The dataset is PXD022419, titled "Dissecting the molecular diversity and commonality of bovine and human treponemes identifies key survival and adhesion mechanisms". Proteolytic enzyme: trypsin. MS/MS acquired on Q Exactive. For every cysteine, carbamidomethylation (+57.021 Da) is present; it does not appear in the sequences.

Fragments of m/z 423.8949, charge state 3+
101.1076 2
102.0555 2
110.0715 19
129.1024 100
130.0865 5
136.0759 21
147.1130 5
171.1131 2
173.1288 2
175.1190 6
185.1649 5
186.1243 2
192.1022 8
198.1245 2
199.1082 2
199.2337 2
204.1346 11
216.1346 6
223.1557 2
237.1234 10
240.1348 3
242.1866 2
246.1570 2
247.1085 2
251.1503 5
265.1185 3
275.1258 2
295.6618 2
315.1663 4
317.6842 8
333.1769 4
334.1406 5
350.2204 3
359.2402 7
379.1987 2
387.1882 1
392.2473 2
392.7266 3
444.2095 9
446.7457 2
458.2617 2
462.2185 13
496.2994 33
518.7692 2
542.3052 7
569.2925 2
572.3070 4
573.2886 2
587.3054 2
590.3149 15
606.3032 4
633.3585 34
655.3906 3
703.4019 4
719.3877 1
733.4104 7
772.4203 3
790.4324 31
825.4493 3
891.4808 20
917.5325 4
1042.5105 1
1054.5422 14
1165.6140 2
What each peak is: 147.1130 -> y1 +K | 204.1346 -> y2 +G | 333.1769 -> y3 +E | 462.2185 -> y4 +E | 590.3149 -> y5 +K | 295.6618 -> y5++ | 703.4019 -> y6 +I | 790.4324 -> y7 +S | 891.4808 -> y8 +T | 1054.5422 -> y9 +Y | 216.1346 -> b2 +SK | 379.1987 -> b3 +Y | 129.1024 -> y1-H2O | 130.0865 -> y1-NH3 | 186.1243 -> y2-H2O | 315.1663 -> y3-H2O | 444.2095 -> y4-H2O | 572.3070 -> y5-H2O | 573.2886 -> y5-NH3 | 772.4203 -> y7-H2O | 518.7692 -> y9-H2O++ | 1165.6140 -> y10-NH3 | 198.1245 -> b2-H2O | 199.1082 -> b2-NH3 | 387.1882 -> internal-KEE | 458.2617 -> internal-SIKE | 101.1076 -> imm(K) | 102.0555 -> imm(E) | 136.0759 -> imm(Y)
Suggested sequence: SKYTSIKEEGK
Chance of being right: 0.99
Modifications: none | Monoisotopic mass: 1268.6612 Da | Precursor mass error: +1.3 ppm | Cleavages seen: 9 of 10 | Source protein: ABC transporter, substrate-binding protein, family 3 (FUT82_03680, A0A0B7GX12) | Measured neutral mass: 1268.663 Da | Order not shown by the fragments: S1-K2
Another precursor seems to contribute: VLHHLAR [z=2] - 175.1190 -> y1 | 246.1570 -> y2 | 350.2204 -> b3 | 359.2402 -> y3 | 496.2994 -> y4 | 633.3585 -> y5